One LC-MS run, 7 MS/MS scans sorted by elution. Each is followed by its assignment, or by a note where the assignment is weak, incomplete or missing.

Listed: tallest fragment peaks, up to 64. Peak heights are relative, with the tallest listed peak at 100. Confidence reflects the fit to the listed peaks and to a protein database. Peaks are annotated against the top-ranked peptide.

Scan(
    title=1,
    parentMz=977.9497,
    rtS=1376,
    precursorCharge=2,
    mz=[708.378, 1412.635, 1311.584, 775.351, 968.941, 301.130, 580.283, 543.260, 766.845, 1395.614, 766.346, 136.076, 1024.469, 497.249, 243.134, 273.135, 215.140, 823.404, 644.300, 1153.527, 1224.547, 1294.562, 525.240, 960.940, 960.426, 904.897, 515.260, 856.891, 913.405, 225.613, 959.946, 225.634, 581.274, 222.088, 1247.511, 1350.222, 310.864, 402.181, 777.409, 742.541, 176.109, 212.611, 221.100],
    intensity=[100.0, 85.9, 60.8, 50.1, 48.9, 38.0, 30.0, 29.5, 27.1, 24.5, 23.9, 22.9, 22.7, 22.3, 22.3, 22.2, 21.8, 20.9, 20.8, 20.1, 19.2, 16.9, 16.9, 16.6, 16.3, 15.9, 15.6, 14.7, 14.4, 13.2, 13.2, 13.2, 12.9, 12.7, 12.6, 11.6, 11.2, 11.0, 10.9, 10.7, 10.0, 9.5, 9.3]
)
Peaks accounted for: y6 (708.38); y7 +N[+0.9840] (823.40); y9 +SN (1024.47); y10 +E (1153.53); y11 +A (1224.55); y12 +S (1311.58); y13 +T (1412.64); y14^2 +H (775.35); y15^2 +Y (856.89); b2 +EL (243.13); b4 +YH (543.26); b5 +T (644.30); b11 (1247.51); b16^2 (904.90); y12-NH3 (1294.56); y13-NH3 (1395.61); y14-H2O^2 (766.35); y14-NH3^2 (766.85); b4-H2O (525.24); b8-H2O (913.41); a2 (215.14); a4 (515.26); precursor-H2O^2 (968.94); int(YH-CO) (273.14); int(YH) (301.13); immonium Y (136.08)
Shortlist:
#1 ELYHTSAESNN[+0.9840]GRFSNK, 0.99
Elemental formula: C82H123N25O31 | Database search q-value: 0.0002

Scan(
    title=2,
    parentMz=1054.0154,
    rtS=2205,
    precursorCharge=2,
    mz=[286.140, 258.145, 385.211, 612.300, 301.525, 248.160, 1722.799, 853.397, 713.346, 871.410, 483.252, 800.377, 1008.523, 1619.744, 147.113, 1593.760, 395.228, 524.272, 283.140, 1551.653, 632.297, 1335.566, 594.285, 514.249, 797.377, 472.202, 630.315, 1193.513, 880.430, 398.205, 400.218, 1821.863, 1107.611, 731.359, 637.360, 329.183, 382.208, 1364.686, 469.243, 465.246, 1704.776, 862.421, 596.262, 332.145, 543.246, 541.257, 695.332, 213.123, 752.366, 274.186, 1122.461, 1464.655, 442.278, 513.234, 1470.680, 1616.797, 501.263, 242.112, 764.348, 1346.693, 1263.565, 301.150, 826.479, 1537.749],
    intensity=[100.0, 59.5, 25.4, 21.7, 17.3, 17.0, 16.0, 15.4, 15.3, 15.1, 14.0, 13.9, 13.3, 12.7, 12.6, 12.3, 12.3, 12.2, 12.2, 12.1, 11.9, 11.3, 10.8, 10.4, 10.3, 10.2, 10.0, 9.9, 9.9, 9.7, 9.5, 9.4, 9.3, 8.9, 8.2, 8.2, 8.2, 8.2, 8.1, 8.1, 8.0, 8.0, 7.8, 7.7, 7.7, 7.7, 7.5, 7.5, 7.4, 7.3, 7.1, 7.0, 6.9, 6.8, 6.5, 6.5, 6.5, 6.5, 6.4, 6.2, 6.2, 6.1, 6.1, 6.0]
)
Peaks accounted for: y1 +K (147.11); y2 +T (248.16); y3 +F (395.23); y4 +E (524.27); y5 +I (637.36); y7 +QD (880.43); y8 +K (1008.52); y9 +V (1107.61); y11 +QE (1364.69); y14 +GGD (1593.76); y14^2 (797.38); y15 +E (1722.80); y16 +V (1821.86); b2 +[+57.0215]-VE (286.14); b3 +V (385.21); b4 +E (514.25); b13 (1470.68); y7-H2O (862.42); y11-H2O (1346.69); y12-H2O^2 (731.36); y15-H2O (1704.78); y15-NH3^2 (853.40); a2 (258.15); int(DQEV) (472.20)
Shortlist:
#1 [+57.0215]-VEVEGGDQEVKQDIEFTK, 0.70

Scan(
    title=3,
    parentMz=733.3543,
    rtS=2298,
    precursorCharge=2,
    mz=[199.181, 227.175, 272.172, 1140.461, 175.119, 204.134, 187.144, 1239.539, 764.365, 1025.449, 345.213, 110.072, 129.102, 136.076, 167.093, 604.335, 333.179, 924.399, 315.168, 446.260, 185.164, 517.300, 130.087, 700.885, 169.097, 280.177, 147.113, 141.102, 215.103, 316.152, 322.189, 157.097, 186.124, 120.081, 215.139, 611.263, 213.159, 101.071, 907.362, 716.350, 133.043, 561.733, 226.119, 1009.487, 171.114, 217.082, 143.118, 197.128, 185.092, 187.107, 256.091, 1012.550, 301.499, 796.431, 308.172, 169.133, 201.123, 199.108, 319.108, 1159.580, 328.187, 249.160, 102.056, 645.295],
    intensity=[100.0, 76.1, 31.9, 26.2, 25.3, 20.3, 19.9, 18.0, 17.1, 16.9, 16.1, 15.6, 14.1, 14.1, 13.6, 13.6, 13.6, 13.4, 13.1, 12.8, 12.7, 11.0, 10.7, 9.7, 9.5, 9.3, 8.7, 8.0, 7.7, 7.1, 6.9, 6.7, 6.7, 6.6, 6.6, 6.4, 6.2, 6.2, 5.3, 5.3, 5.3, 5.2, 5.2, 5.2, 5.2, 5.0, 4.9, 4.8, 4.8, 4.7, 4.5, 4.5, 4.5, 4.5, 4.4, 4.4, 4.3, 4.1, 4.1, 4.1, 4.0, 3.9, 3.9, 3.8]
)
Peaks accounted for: y1 +K (147.11); y2 +E[+57.0215] (333.18); y3 +L (446.26); y4 +A (517.30); y5 +S (604.34); y6 +C[+57.0215] (764.37); y7 +C[+57.0215] (924.40); y8 +T (1025.45); y9 +D (1140.46); y10 +V (1239.54); b2 +LL (227.18); y1-H2O (129.10); y1-NH3 (130.09); y2-H2O (315.17); y2-NH3 (316.15); y7-NH3 (907.36); y9-H2O^2 (561.73); y10-H2O^2 (611.26); a2 (199.18); int(LV-CO) (185.16); int(VD-CO) (187.11); int(LV) (213.16); int(VD) (215.10); int(DT) (217.08); int(C[+57.0215]SA) (319.11); int(LVD) (328.19); immonium C(cam) (133.04)
Shortlist:
#1 LLVDTC[+57.0215]C[+57.0215]SALE[+57.0215]K, 0.40
#2 LLVDTC[+57.0215]C[+57.0215]SALEK[+57.0215], 0.35
Too few site-determining ions to place the modification firmly.

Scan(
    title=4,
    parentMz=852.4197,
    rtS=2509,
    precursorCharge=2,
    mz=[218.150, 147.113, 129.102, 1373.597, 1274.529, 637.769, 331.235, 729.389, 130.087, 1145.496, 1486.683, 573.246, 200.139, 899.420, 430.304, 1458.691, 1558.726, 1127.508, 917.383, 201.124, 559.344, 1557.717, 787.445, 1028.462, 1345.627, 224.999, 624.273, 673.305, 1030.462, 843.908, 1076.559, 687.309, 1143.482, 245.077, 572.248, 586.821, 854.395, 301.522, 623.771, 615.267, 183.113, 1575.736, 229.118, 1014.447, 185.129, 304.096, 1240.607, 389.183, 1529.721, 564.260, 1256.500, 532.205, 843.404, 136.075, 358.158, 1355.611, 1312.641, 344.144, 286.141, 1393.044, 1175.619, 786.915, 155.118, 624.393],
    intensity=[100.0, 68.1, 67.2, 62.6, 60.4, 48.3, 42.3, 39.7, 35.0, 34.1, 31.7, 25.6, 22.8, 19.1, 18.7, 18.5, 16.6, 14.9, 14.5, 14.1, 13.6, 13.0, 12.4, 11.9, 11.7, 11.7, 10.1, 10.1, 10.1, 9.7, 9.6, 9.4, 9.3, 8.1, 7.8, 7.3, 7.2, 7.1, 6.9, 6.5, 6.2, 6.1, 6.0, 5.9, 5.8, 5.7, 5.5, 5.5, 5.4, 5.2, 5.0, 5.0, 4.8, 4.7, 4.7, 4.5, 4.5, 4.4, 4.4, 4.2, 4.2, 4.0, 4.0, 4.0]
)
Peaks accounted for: y1 +K (147.11); y2 +A (218.15); y3 +I (331.24); y4 +V (430.30); y5 +E (559.34); y7 +LD (787.45); y10^2 +RND (586.82); y13^2 +GID (729.39); b3 +MN[+0.9840]G (304.10); b5 +ID (532.21); b8 +RND (917.38); b9 +L (1030.46); b10 +D (1145.50); b10^2 (573.25); b11 +E (1274.53); b11^2 (637.77); b12 +V (1373.60); b12^2 (687.31); b13 +I (1486.68); b14 +A (1557.72); y1-H2O (129.10); y1-NH3 (130.09); y2-H2O (200.14); y2-NH3 (201.12); b11-H2O (1256.50); b12-H2O (1355.61); a13 (1458.69); a14 (1529.72); precursor-H2O^2 (843.40); precursor-NH3^2 (843.91); int(IA) (185.13); int(ID) (229.12); int(DE) (245.08); int(N[+0.9840]GI) (286.14); int(DLD) (344.14); int(LDE) (358.16); b14+i (1558.73)
Shortlist:
#1 MN[+0.9840]GIDRNDLDEVIAK, 0.99
Elemental formula: C70H118N20O27S | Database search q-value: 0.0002

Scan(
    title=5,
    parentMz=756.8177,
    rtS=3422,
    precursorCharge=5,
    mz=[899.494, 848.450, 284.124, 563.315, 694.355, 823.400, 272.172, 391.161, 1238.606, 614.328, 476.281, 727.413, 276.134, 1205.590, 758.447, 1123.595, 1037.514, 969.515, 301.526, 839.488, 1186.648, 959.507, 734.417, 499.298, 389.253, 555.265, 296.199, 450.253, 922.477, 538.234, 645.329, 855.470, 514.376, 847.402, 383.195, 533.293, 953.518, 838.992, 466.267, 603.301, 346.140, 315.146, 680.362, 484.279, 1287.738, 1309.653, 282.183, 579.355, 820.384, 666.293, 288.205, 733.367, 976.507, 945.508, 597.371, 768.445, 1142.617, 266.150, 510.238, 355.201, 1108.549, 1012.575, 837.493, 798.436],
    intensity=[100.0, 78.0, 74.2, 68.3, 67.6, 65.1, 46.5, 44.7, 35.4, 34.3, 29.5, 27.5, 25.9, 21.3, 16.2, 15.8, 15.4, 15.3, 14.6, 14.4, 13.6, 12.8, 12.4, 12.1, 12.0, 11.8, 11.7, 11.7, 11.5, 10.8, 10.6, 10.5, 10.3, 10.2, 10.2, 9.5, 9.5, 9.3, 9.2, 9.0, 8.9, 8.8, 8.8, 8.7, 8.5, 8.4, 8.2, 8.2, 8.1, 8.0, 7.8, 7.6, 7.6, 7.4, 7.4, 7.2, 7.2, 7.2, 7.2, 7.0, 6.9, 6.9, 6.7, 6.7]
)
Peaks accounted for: y2 +LR (288.21); y3 +T (389.25); y4 +S (476.28); y5 +S (563.32); y6 +M (694.36); y7 +E (823.40); y8 +V (922.48); y9 +D (1037.51); y10 +A (1108.55); y11 +P (1205.59); y11^2 (603.30); b16^2 (838.99); b21^3 (768.45); b24^2 +LSA (1287.74); y9-H2O^2 (510.24); b3-H2O (296.20); int(PAD) (284.12); int(PVAD) (383.20); b16^2+i (839.49)
Shortlist:
#1 ITVKPVADKVTEGQPLKWQIALSAPADVEMSSTLR at M+1, 0.90
Elemental formula: C168H280N44O52S | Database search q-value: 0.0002

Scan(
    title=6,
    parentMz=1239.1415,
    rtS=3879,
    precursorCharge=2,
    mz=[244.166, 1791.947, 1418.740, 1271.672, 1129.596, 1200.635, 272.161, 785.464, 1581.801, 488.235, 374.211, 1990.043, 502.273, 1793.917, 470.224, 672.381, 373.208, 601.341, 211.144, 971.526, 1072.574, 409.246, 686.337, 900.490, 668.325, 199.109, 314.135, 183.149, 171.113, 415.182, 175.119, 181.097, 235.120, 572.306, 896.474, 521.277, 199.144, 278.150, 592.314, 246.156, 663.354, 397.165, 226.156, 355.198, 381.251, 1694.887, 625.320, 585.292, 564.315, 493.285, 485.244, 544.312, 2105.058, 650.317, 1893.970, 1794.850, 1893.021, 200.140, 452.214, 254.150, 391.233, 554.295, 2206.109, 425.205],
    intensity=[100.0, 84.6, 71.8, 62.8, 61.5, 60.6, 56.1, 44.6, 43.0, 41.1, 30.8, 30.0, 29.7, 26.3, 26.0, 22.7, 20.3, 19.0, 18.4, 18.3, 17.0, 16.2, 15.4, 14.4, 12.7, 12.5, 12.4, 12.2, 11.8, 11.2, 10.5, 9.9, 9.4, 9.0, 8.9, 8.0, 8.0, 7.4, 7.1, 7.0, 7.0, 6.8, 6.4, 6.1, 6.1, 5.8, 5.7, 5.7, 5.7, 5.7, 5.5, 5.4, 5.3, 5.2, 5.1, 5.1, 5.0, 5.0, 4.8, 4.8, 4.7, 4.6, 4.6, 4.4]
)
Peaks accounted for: y1 +R (175.12); y2 +A (246.16); y3 +Q (374.21); y4 +Q (502.27); y5 +V (601.34); y6 +A (672.38); y7 +L (785.46); y8 +D (900.49); y9 +A (971.53); y10 +T (1072.57); y11 +G (1129.60); y12 +A (1200.64); y13 +A (1271.67); y14 +F (1418.74); y15 +Y (1581.80); y16 +L (1694.89); y17 +P (1791.95); y19 +PT (1990.04); y20 +D (2105.06); y21 +T (2206.11); b2 +[+57.0215]-TL (272.16); b3 +T (373.21); b4 +D (488.24); b5 +P (585.29); b6 +T (686.34); b8 +PL (896.47); y4-NH3 (485.24); b2-H2O (254.15); b3-H2O (355.20); b4-H2O (470.22); b6-H2O (668.33); a2 (244.17); int(AV) (171.11); int(PT-H2O) (181.10); int(PL-CO) (183.15); int(PT) (199.11); int(PL) (211.14); int(TDP) (314.14); int(PTPL) (409.25); int(TDPT) (415.18); int(PLYF) (521.28); int(PTPLY) (572.31); int(PLYFA) (592.31); int(PLYFAA) (663.35)
Shortlist:
#1 [+57.0215]-TLTDPTPLYFAAGTADLAVQQAR, 0.75

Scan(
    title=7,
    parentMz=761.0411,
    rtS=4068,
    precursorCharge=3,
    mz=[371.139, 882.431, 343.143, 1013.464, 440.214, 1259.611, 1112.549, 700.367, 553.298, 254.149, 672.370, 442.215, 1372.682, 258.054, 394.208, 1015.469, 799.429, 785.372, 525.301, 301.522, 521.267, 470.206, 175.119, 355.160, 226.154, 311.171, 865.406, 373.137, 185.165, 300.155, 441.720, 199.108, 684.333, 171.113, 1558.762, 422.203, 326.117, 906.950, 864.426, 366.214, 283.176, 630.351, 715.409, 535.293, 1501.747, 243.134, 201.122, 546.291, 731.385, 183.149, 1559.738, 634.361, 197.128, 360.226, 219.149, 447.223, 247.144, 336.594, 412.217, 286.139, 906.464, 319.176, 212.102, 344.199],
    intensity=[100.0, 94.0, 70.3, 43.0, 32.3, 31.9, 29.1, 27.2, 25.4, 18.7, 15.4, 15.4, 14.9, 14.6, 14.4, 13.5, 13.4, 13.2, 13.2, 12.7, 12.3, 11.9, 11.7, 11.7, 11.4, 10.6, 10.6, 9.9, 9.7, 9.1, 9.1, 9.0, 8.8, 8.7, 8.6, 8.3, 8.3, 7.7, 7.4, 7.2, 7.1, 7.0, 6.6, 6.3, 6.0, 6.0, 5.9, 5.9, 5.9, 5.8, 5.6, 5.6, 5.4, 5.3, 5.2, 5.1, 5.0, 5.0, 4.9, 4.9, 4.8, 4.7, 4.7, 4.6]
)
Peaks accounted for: y1 +R (175.12); y3 +SG (319.18); y5 +TT (521.27); y6 +Y (684.33); y7 +T (785.37); y8 +P (882.43); y8^2 (441.72); y9 +M (1013.46); y10 +V (1112.55); y11 +F (1259.61); y12 +L (1372.68); y13 +E (1501.75); y14 +G (1558.76); y17^2 +PGV (906.46); b2 +C[+57.0215]N[-17.0265] (258.05); b3 +L (371.14); b4 +V (470.21); y8-H2O (864.43); y8-NH3 (865.41); a3 (343.14); a4 (442.22); int(PT-CO) (171.11); int(VP) (197.13); int(PT) (199.11); int(FV-CO) (219.15); int(EL) (243.13); int(FV) (247.14); int(VPG) (254.15); int(VGE) (286.14); int(GEL) (300.16); int(PGVG) (311.17); int(LFV) (360.23); int(PGVGE) (440.21); int(GELF) (447.22); int(PGVGEL) (553.30)
Shortlist:
#1 C[+57.0215]N[-17.0265]LVPGVGELFVMPTYTTSGR, 0.75

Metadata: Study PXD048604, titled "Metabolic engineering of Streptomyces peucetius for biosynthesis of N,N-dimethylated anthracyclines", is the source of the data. Species of origin: Streptomyces peucetius subsp. caesius. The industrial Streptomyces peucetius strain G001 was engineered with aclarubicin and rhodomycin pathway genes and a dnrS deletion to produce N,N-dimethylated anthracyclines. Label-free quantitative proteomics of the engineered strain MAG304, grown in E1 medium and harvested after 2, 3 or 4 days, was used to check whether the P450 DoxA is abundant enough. The sample was digested using trypsin. The fragmentation method was HCD, and the measurements were made on Q Exactive HF.